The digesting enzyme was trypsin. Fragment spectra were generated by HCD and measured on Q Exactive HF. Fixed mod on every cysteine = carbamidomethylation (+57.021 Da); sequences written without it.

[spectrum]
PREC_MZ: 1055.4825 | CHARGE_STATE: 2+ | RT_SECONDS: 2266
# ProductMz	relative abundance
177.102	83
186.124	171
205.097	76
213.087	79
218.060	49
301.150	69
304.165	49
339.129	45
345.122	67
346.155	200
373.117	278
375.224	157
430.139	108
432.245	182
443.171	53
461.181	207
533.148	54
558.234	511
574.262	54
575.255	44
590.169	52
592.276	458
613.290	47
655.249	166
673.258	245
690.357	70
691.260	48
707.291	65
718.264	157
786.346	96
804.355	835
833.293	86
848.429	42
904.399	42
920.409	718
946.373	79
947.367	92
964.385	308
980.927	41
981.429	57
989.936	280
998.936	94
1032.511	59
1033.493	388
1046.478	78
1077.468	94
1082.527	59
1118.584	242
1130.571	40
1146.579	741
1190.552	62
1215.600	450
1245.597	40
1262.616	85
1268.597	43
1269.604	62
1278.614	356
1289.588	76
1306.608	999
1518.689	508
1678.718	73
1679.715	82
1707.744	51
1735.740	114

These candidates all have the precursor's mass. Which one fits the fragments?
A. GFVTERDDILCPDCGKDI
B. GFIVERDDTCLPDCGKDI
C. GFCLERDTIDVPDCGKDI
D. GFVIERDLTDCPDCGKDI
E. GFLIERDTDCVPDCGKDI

Option A: GFVTERDDILCPDCGKDI.

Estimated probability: 99%
Explained peaks:
m/z 1306.608: b11+
m/z 804.355: y7+
m/z 1146.579: b10+
m/z 920.409: b8+
m/z 558.234: internal PDCGK
m/z 1518.689: b13+
m/z 592.276: y5+
m/z 1033.493: b9+
m/z 1278.614: a11+
m/z 964.385: y8+
m/z 989.936: b17++
m/z 373.117: internal CPD
m/z 673.258: internal PDCGKD
m/z 1118.584: a10+
m/z 461.181: internal DCGK
m/z 346.155: internal CGK
m/z 432.245: y4+
m/z 186.124: internal GK
m/z 375.224: y3+
m/z 1735.740: b15+
m/z 430.139: internal PDCG
m/z 786.346: y7-H2O+
m/z 1077.468: y9+
m/z 947.367: y8-NH3+
m/z 177.102: a2+
m/z 1679.715: b14+ isotope
m/z 946.373: y8-H2O+
m/z 213.087: internal PD
m/z 1046.478: prec-H2O++
m/z 205.097: b2+
m/z 1289.588: b11-NH3+
m/z 1678.718: b14+
m/z 690.357: b6+
m/z 301.150: internal GKD
m/z 1190.552: y10+
m/z 981.429: b17-NH3++
m/z 574.262: y5-H2O+
m/z 533.148: internal CPDC
m/z 1707.744: a15+
m/z 304.165: b3+
m/z 218.060: internal CG
m/z 980.927: b17-H2O++